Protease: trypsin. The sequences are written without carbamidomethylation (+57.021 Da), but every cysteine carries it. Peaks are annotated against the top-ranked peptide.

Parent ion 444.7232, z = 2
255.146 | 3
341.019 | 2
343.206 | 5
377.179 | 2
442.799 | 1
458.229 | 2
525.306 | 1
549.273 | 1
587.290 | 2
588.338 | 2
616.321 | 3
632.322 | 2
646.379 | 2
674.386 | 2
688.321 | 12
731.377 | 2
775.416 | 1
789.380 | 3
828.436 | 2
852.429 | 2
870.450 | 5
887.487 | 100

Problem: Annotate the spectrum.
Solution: 343.206 [y(3) +PAR], 458.229 [y(4) +D], 587.290 [y(5) +E], 688.321 [y(6) +T], 789.380 [y(7) +T]

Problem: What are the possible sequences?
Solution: VTTEDPAR
Reliability: 0.99

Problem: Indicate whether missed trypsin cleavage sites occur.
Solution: Missed sites: 0.

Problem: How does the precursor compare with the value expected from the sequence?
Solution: -3.4 ppm, based on a calculated m/z of 444.7247.

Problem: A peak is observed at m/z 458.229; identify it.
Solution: m/z 458.229 is assigned as y(4), that is, the last 4 residues (DPAR), charge 1+.